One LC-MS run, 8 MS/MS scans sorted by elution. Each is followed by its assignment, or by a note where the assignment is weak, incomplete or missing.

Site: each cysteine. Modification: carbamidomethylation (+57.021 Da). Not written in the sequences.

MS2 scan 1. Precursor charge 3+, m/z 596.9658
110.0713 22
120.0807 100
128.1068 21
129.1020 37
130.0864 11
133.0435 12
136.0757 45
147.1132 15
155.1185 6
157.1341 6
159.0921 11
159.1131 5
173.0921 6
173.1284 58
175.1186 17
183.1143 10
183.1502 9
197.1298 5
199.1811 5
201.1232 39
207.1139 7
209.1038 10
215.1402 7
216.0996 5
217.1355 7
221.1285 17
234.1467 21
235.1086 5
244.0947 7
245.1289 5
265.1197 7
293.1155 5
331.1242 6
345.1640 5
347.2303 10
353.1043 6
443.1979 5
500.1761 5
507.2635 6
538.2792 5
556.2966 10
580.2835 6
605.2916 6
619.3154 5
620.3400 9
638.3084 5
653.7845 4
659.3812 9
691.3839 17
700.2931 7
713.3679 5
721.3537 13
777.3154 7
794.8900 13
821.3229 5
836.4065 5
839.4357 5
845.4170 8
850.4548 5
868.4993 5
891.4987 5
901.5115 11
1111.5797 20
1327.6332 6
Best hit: VTFSQDPTTVALCISK + a sodium ion in place of a proton (+21.982 Da) (site open)
Probability: 0.90
Peaks accounted for:
110.0713 22 none
120.0807 100 imm(F)
128.1068 21 none
129.1020 37 y1-H2O
130.0864 11 y1-NH3
133.0435 12 imm(C(cam))
136.0757 45 none
147.1132 15 y1
155.1185 6 none
157.1341 6 none
159.0921 11 none
159.1131 5 none
173.0921 6 none
173.1284 58 a2
175.1186 17 none
183.1143 10 b2-H2O
183.1502 9 none
197.1298 5 none
199.1811 5 none
201.1232 39 b2
207.1139 7 int(FS-CO)
209.1038 10 none
215.1402 7 none
216.0996 5 int(SQ)
217.1355 7 none
221.1285 17 none
234.1467 21 y2
235.1086 5 int(FS)
244.0947 7 none
245.1289 5 y4-H2O++
265.1197 7 none
293.1155 5 none
331.1242 6 none
345.1640 5 none
347.2303 10 y3
353.1043 6 none
443.1979 5 none
500.1761 5 int(FSQD(na))
507.2635 6 y4
538.2792 5 none
556.2966 10 none
580.2835 6 none
605.2916 6 y11-NH3++
619.3154 5 none
620.3400 9 y5
638.3084 5 none
653.7845 4 none
659.3812 9 none
691.3839 17 y6
700.2931 7 b6
713.3679 5 none
721.3537 13 y13++
777.3154 7 none
794.8900 13 y14++
821.3229 5 none
836.4065 5 y15-H2O++
839.4357 5 none
845.4170 8 y15++
850.4548 5 none
868.4993 5 none
891.4987 5 y8
901.5115 11 none
1111.5797 20 none
1327.6332 6 none

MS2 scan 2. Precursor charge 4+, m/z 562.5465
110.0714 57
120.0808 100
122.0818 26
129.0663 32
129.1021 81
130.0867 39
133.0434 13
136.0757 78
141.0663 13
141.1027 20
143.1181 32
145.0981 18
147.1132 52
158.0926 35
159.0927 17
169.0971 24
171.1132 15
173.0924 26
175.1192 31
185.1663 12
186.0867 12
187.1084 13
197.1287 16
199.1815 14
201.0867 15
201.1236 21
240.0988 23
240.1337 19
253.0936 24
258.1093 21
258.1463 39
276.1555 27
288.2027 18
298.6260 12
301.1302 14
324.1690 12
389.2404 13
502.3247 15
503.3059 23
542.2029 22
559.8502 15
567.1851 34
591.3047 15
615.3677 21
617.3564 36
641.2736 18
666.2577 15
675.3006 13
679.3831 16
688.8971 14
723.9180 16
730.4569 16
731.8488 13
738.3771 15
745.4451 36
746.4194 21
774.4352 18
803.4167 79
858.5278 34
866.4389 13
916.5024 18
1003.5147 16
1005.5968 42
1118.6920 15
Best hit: NAYHN(deam)VTAEQLFLKDIIEK
Probability: 0.85
Runners-up: anything else (0.15)
Peaks accounted for:
110.0714 57 imm(H)
120.0808 100 imm(F)
122.0818 26 none
129.0663 32 none
129.1021 81 y1-H2O
130.0867 39 y1-NH3
133.0434 13 none
136.0757 78 imm(Y)
141.0663 13 none
141.1027 20 none
143.1181 32 none
145.0981 18 int(TA-CO)
147.1132 52 y1
158.0926 35 a2
159.0927 17 none
169.0971 24 none
171.1132 15 none
173.0924 26 int(TA)
175.1192 31 none
185.1663 12 none
186.0867 12 b2
187.1084 13 none
197.1287 16 none
199.1815 14 none
201.0867 15 int(AE)
201.1236 21 int(VT)
240.0988 23 int(EQ-H2O)
240.1337 19 none
253.0936 24 int(HN(deam))
258.1093 21 int(EQ)
258.1463 39 y2-H2O
276.1555 27 y2
288.2027 18 none
298.6260 12 none
301.1302 14 int(YH)
324.1690 12 none
389.2404 13 y3
502.3247 15 y4
503.3059 23 y8++
542.2029 22 none
559.8502 15 y9++
567.1851 34 none
591.3047 15 none
615.3677 21 y10-NH3++
617.3564 36 y5
641.2736 18 none
666.2577 15 none
675.3006 13 none
679.3831 16 y11-H2O++
688.8971 14 none
723.9180 16 y12++
730.4569 16 none
731.8488 13 none
738.3771 15 none
745.4451 36 y6
746.4194 21 none
774.4352 18 y13++
803.4167 79 none
858.5278 34 y7
866.4389 13 none
916.5024 18 none
1003.5147 16 none
1005.5968 42 y8
1118.6920 15 y9

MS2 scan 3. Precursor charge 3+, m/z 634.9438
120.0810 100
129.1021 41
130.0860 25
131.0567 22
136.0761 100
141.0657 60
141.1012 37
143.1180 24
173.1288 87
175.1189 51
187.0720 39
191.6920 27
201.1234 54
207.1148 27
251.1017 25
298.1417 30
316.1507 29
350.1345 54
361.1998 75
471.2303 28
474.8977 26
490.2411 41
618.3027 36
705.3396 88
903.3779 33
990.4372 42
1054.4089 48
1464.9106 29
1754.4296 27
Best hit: ADSFN(deam)LSLSDM(ox)SQEWR
Probability: 0.90
Peaks accounted for:
120.0810 100 imm(F)
129.1021 41 none
130.0860 25 none
131.0567 22 none
136.0761 100 none
141.0657 60 none
141.1012 37 none
143.1180 24 none
173.1288 87 none
175.1189 51 y1
187.0720 39 b2
191.6920 27 none
201.1234 54 none
207.1148 27 none
251.1017 25 none
298.1417 30 int(N(deam)LS-H2O)
316.1507 29 int(N(deam)LS)
350.1345 54 int(DSF)
361.1998 75 y2
471.2303 28 none
474.8977 26 none
490.2411 41 y3
618.3027 36 y4
705.3396 88 y5
903.3779 33 none
990.4372 42 y8-CH4SO
1054.4089 48 none
1464.9106 29 none
1754.4296 27 none

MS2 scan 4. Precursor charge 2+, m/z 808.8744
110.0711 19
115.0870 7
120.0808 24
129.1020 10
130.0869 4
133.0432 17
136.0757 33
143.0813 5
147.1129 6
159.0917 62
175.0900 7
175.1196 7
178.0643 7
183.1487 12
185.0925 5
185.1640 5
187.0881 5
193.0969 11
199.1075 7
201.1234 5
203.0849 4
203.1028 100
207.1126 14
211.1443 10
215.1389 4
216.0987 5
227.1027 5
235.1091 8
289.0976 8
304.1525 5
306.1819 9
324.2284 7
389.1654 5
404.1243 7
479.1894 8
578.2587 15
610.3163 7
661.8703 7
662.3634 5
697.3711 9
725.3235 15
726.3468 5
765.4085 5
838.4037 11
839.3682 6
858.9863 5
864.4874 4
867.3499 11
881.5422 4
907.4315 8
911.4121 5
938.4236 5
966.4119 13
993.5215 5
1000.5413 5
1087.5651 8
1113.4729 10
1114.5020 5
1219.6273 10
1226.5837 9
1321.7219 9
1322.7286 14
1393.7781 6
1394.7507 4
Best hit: MAWPEDHVFISTPS
Probability: 0.99
Peaks accounted for:
110.0711 19 imm(H)
115.0870 7 none
120.0808 24 imm(F)
129.1020 10 none
130.0869 4 none
133.0432 17 none
136.0757 33 none
143.0813 5 none
147.1129 6 none
159.0917 62 imm(W)
175.0900 7 a2
175.1196 7 none
178.0643 7 none
183.1487 12 none
185.0925 5 y2-H2O
185.1640 5 none
187.0881 5 none
193.0969 11 none
199.1075 7 none
201.1234 5 none
203.0849 4 b2
203.1028 100 y2
207.1126 14 none
211.1443 10 none
215.1389 4 none
216.0987 5 none
227.1027 5 none
235.1091 8 none
289.0976 8 none
304.1525 5 y3
306.1819 9 none
324.2284 7 none
389.1654 5 b3
404.1243 7 none
479.1894 8 int(PEDH)
578.2587 15 int(PEDHV)
610.3163 7 none
661.8703 7 none
662.3634 5 none
697.3711 9 none
725.3235 15 int(PEDHVF)
726.3468 5 none
765.4085 5 none
838.4037 11 none
839.3682 6 none
858.9863 5 none
864.4874 4 none
867.3499 11 b7
881.5422 4 none
907.4315 8 none
911.4121 5 none
938.4236 5 a8
966.4119 13 b8
993.5215 5 none
1000.5413 5 none
1087.5651 8 none
1113.4729 10 b9
1114.5020 5 none
1219.6273 10 none
1226.5837 9 b10
1321.7219 9 none
1322.7286 14 none
1393.7781 6 none
1394.7507 4 none

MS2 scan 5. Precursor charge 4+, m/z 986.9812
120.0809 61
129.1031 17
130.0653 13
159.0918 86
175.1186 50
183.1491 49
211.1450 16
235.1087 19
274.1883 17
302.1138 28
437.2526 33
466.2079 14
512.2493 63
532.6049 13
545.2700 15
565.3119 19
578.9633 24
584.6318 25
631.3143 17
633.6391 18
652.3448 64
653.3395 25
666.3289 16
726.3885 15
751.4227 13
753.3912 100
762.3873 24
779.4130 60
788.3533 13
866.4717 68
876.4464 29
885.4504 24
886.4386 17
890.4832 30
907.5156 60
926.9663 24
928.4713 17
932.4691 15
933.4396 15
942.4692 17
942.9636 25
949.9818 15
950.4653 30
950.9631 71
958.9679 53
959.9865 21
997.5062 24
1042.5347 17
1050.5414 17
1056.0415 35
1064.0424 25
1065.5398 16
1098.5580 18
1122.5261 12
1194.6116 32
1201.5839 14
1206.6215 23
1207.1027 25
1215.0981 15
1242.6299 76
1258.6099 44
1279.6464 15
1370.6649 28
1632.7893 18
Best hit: (carb)-REHSLIKPYQGVGSSSM(ox)PLWDFQGSTMLTSQYVR
Probability: 0.60
Runners-up: (carb)-REHSLIKPYQGVGSSSMPLW(ox)DFQGSTMLTSQYVR (0.05); anything else (0.35)
Peaks accounted for, assuming the first:
120.0809 61 imm(F)
129.1031 17 none
130.0653 13 none
159.0918 86 imm(W)
175.1186 50 y1
183.1491 49 int(PL-CO)
211.1450 16 int(PL)
235.1087 19 none
274.1883 17 y2
302.1138 28 int(WD)
437.2526 33 y3
466.2079 14 b3
512.2493 63 int(PLWD)
532.6049 13 b14+++
545.2700 15 int(PYQGV)
565.3119 19 y4
578.9633 24 none
584.6318 25 none
631.3143 17 none
633.6391 18 none
652.3448 64 y5
653.3395 25 none
666.3289 16 b5
726.3885 15 b12++
751.4227 13 a6
753.3912 100 y6
762.3873 24 b6-NH3
779.4130 60 b6
788.3533 13 none
866.4717 68 y7
876.4464 29 b16-H2O++
885.4504 24 b16++
886.4386 17 none
890.4832 30 b7-NH3
907.5156 60 b7
926.9663 24 none
928.4713 17 none
932.4691 15 none
933.4396 15 none
942.4692 17 none
942.9636 25 none
949.9818 15 none
950.4653 30 b17-NH3++
950.9631 71 none
958.9679 53 b17++
959.9865 21 none
997.5062 24 y8
1042.5347 17 none
1050.5414 17 none
1056.0415 35 none
1064.0424 25 b19++
1065.5398 16 none
1098.5580 18 y9
1122.5261 12 none
1194.6116 32 none
1201.5839 14 none
1206.6215 23 none
1207.1027 25 none
1215.0981 15 none
1242.6299 76 y11
1258.6099 44 none
1279.6464 15 none
1370.6649 28 y12
1632.7893 18 y14

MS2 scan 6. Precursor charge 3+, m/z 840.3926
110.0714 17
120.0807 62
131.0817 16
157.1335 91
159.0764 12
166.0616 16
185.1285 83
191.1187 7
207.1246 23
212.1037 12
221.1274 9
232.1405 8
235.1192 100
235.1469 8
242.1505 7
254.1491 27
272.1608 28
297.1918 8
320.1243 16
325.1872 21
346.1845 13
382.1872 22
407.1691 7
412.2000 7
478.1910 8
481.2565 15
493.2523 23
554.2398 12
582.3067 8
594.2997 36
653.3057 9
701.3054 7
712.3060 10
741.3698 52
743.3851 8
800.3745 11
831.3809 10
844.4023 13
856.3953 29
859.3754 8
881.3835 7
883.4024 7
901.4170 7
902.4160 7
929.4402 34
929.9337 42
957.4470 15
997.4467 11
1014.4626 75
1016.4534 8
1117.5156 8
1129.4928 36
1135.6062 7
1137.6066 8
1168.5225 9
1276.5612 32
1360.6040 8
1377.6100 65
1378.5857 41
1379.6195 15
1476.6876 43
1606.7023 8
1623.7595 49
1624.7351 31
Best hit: LASAFGDPHFVTFDGTN(deam)FTFNGR
Probability: 0.99
Peaks accounted for:
110.0714 17 imm(H)
120.0807 62 imm(F)
131.0817 16 int(AS-CO)
157.1335 91 a2
159.0764 12 int(AS)
166.0616 16 none
185.1285 83 b2
191.1187 7 none
207.1246 23 int(PH-CO)
212.1037 12 none
221.1274 9 none
232.1405 8 y2
235.1192 100 int(PH)
235.1469 8 none
242.1505 7 none
254.1491 27 b3-H2O
272.1608 28 b3
297.1918 8 none
320.1243 16 int(FGD)
325.1872 21 b4-H2O
346.1845 13 y3
382.1872 22 int(PHF)
407.1691 7 int(GDPH)
412.2000 7 none
478.1910 8 none
481.2565 15 int(PHFV)
493.2523 23 y4
554.2398 12 none
582.3067 8 int(PHFVT)
594.2997 36 y5
653.3057 9 none
701.3054 7 none
712.3060 10 none
741.3698 52 y6
743.3851 8 none
800.3745 11 none
831.3809 10 none
844.4023 13 none
856.3953 29 y7
859.3754 8 none
881.3835 7 none
883.4024 7 none
901.4170 7 none
902.4160 7 none
929.4402 34 y16++
929.9337 42 y16++ M+1
957.4470 15 y8
997.4467 11 y9-NH3
1014.4626 75 y9
1016.4534 8 none
1117.5156 8 none
1129.4928 36 y10
1135.6062 7 none
1137.6066 8 none
1168.5225 9 none
1276.5612 32 y11
1360.6040 8 none
1377.6100 65 y12
1378.5857 41 none
1379.6195 15 none
1476.6876 43 y13
1606.7023 8 none
1623.7595 49 y14
1624.7351 31 none

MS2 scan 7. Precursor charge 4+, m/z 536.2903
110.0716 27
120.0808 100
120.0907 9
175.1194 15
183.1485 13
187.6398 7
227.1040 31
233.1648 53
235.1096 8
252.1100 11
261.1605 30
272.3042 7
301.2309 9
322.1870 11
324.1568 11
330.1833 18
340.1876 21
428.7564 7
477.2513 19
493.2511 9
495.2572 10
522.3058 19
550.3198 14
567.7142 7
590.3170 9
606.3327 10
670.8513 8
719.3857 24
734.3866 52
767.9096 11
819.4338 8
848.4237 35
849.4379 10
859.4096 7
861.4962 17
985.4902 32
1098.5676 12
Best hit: FIFSLPPEIIHNPN(deam)FTVR
Probability: 0.95
Peaks accounted for:
110.0716 27 imm(H)
120.0808 100 imm(F)
120.0907 9 none
175.1194 15 y1
183.1485 13 none
187.6398 7 none
227.1040 31 int(PE)
233.1648 53 a2
235.1096 8 int(FS)
252.1100 11 int(HN)
261.1605 30 b2
272.3042 7 none
301.2309 9 none
322.1870 11 none
324.1568 11 int(PPE)
330.1833 18 none
340.1876 21 int(PEI)
428.7564 7 none
477.2513 19 b4-H2O
493.2511 9 y8++
495.2572 10 b4
522.3058 19 y4
550.3198 14 none
567.7142 7 none
590.3170 9 none
606.3327 10 y10++
670.8513 8 y11++
719.3857 24 y12++
734.3866 52 y6
767.9096 11 y13++
819.4338 8 none
848.4237 35 y7
849.4379 10 none
859.4096 7 none
861.4962 17 none
985.4902 32 y8
1098.5676 12 y9

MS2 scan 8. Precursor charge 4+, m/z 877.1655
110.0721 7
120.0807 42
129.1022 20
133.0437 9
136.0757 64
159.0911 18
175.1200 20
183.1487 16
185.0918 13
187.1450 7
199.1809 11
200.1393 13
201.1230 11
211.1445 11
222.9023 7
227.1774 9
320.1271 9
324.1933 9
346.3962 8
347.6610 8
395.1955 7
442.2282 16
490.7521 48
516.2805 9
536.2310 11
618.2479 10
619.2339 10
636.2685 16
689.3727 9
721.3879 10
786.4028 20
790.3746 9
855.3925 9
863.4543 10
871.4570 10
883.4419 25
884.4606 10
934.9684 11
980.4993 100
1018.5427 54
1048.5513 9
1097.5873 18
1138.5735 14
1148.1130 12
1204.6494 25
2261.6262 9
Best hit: YNQETPM(ox)EICLN(deam)GTPALAYLASAPPPLCPSGR
Probability: 0.60
Runners-up: anything else (0.40)
Peaks accounted for:
110.0721 7 none
120.0807 42 none
129.1022 20 none
133.0437 9 imm(C(cam))
136.0757 64 imm(Y)
159.0911 18 none
175.1200 20 y1
183.1487 16 int(PL-CO)
185.0918 13 int(PS)
187.1450 7 none
199.1809 11 none
200.1393 13 none
201.1230 11 none
211.1445 11 int(PL)
222.9023 7 none
227.1774 9 none
320.1271 9 none
324.1933 9 none
346.3962 8 none
347.6610 8 none
395.1955 7 none
442.2282 16 y8++
490.7521 48 y9++
516.2805 9 int(PALAY)
536.2310 11 none
618.2479 10 b5-H2O
619.2339 10 b5-NH3
636.2685 16 b5
689.3727 9 none
721.3879 10 none
786.4028 20 y7
790.3746 9 none
855.3925 9 none
863.4543 10 none
871.4570 10 none
883.4419 25 y8
884.4606 10 none
934.9684 11 none
980.4993 100 y9
1018.5427 54 none
1048.5513 9 none
1097.5873 18 none
1138.5735 14 y11
1148.1130 12 none
1204.6494 25 none
2261.6262 9 none

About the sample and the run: Sample source (organism): Homo sapiens. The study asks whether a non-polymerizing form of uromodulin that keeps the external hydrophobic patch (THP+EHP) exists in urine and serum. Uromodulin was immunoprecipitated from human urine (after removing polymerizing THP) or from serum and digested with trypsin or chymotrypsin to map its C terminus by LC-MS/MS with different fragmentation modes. Protein cleavage by trypsin. Fragmented using HCD.